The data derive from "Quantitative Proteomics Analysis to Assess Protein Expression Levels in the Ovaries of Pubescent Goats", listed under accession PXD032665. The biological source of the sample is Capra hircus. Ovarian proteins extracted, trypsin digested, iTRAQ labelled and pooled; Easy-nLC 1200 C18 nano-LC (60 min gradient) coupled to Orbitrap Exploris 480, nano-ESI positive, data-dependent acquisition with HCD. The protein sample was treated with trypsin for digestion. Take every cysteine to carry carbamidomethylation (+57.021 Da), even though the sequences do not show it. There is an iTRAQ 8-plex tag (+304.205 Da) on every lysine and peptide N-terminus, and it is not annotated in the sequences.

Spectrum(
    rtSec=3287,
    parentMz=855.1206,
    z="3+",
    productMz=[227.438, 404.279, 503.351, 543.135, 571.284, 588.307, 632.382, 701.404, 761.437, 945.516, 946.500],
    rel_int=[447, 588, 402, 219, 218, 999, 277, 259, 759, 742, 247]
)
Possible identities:
1. VVEEPNTFGLNNPFLPQTSR 0.90
Modified residues: only the fixed ones | Chemical formula: C108[13C]7H179N30[15N]O35 | Calculated mass: 2562.3385 Da | Backbone bonds with an ion: 7 of 19 | Measured neutral mass: 2562.340 Da | Order not shown by the fragments: P5-N12, P13-F14, P16-R20
Fragment assignments: y5 = 588.307; b4 = 761.437; y8 = 945.516; b1 = 404.279; b2 = 503.351; b3 = 632.382; y6 = 701.404; y5-NH3 = 571.284